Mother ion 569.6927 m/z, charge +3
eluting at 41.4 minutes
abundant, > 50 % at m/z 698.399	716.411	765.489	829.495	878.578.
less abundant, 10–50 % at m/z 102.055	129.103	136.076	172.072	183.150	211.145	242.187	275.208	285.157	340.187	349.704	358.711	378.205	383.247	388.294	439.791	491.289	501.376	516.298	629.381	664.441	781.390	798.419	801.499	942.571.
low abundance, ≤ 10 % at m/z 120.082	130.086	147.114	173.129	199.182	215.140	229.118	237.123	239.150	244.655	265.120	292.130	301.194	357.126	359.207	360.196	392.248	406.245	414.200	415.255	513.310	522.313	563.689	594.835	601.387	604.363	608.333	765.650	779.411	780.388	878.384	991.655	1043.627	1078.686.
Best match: VRPYLSILTYLLKK
Confidence: 50%
Alternatives: VRPYLSIITYLLKK, 50%
I/L variants: identical fragment masses.
Labelled peaks (top candidate):
- y1 +K, 147.11
- y2 +K, 275.21
- y3 +L, 388.29
- y4 +L, 501.38
- y5 +Y, 664.44
- y6 +T, 765.49
- y6^2, 383.25
- y7 +L, 878.58
- y7^2, 439.79
- y8 +I, 991.66
- y9 +S, 1078.69
- b4, 516.30
- b5 +L, 629.38
- b6 +S, 716.41
- b6^2, 358.71
- b7 +I, 829.50
- b7^2, 415.26
- b8 +L, 942.57
- b9 +T, 1043.63
- b9^2, 522.31
- y1-H2O, 129.10
- y1-NH3, 130.09
- b2-NH3, 239.15
- b6-H2O, 698.40
- b6-H2O^2, 349.70
- b7-H2O^2, 406.25
- b9-H2O^2, 513.31
- b10-H2O^2, 594.84
- a5, 601.39
- a7, 801.50
- precursor-H2O^3, 563.69
- int. LT, 215.14
- int. TY-CO, 237.12
- int. LK, 242.19
- int. TY, 265.12
- int. LTY-H2O, 360.20
- int. LTY, 378.21
- int. ILTY, 491.29
- imm(Y), 136.08

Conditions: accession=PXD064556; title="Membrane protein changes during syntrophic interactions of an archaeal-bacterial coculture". Species in the dataset: Nitratidesulfovibrio vulgaris str. Hildenborough and Methanococcus maripaludis S2. Enzymatic digestion was performed using trypsin. Spectra were acquired by HCD fragmentation; the instrument was Orbitrap Exploris 480.